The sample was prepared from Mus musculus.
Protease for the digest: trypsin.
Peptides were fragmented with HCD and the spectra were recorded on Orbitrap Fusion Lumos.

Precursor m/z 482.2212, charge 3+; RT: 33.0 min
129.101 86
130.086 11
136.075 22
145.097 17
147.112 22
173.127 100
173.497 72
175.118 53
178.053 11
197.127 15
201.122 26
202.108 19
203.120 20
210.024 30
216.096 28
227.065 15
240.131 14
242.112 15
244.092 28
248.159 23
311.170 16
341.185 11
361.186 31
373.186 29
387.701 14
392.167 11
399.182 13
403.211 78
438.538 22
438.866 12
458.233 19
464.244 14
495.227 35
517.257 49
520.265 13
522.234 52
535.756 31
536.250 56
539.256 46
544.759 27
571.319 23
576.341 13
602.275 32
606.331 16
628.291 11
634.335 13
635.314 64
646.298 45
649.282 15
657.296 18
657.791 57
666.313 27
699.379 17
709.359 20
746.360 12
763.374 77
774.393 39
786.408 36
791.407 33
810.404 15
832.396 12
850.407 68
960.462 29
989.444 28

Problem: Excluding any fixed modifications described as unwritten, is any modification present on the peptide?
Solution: Yes. To be listed: acetylation on the N-terminus.

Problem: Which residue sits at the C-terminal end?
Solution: That is arginine (R).

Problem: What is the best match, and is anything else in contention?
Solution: [Acetyl]-AQDQGEKENPMR
Match confidence: very strong
Alternative assignments: none in contention

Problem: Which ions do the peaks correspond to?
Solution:
* 175.118 = y1
* 202.108 = y3^2+
* 242.112 = b2
* 387.701 = y6^2+
* 403.211 = y3
* 517.257 = y4
* 535.756 = y9-H2O^2+
* 536.250 = y9-NH3^2+
* 544.759 = y9^2+
* 602.275 = y10^2+
* 628.291 = y5-H2O
* 646.298 = y5
* 657.296 = y11-H2O^2+
* 657.791 = y11-NH3^2+
* 666.313 = y11^2+
* 774.393 = y6
* 960.462 = y8
Likely co-fragmented peptide: ISQLEM[Oxidation]AR (2+), giving b2 201.122, y4 522.234, y5 635.314, y6 763.374, y7 850.407